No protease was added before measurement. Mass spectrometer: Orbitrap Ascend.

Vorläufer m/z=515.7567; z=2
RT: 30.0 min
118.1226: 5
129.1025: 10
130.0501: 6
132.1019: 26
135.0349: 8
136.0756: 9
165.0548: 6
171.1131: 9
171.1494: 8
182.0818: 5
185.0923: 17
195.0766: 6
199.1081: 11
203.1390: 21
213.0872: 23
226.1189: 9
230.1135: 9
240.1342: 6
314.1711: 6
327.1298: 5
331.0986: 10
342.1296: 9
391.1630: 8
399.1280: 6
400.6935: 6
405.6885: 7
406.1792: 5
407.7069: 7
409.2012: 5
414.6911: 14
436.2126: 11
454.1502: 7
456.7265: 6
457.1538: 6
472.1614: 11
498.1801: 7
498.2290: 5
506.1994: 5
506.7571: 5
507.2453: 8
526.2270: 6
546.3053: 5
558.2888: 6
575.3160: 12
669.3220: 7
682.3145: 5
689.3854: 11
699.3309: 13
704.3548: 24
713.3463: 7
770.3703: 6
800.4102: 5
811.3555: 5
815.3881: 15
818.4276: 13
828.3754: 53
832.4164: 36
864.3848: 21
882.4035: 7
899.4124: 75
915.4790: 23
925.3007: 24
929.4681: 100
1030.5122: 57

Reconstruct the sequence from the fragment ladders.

Precursor m/z 515.7567 at 2+ works out to 1029.499 Da neutral mass.

Reading from the C-terminal end, the y series starts at water plus a proton (19.018):
y1 132.1019: +113.0841 = L/I
y2 203.1390: +71.0371 = A
y ion 689.3854: +486.2464 = an unread stretch
y ion 818.4276: +129.0422 = E
y ion 915.4790: +97.0514 = P
Remainder from the last y ion to MH+: 115.03 = D

b ions read from the N-terminal end; the starting point is a proton (1.007):
b2 213.0872: +212.0799 = possibly D + P (order not shown)
b3 342.1296: +129.0424 = E
b ion 699.3309: +357.2013 = an unread stretch
b ion 828.3754: +129.0445 = E
b ion 899.4124: +71.0370 = A
MH+ minus water minus the last b ion: 113.08 = L/I

What the steps support is DPE[gap 357.2013]EAL; they leave the rest open. Mass does not tell L from I, so L stands for either.

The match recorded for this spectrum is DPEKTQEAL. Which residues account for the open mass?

KTQ accounts for the 357.2013 gap (calc. 357.201).
The peptide's calculated mass is 1029.498 Da.

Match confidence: 0.99
Peak assignments:
- y1, 132.1019
- y2, 203.1390
- y6, 689.3854
- y7, 818.4276
- y8, 915.4790
- b2, 213.0872
- b3, 342.1296
- b6, 699.3309
- b7, 828.3754
- b7²⁺, 414.6911
- b8, 899.4124
- y3-H2O, 314.1711
- y7-H2O, 800.4102
- b2-H2O, 195.0766
- b7-NH3, 811.3555
- b7-H2O²⁺, 405.6885
- b7-NH3²⁺, 406.1792
- a2, 185.0923
- precursor-NH3²⁺, 507.2453
- precursor, 1030.5122
- int PEKTQE, 713.3463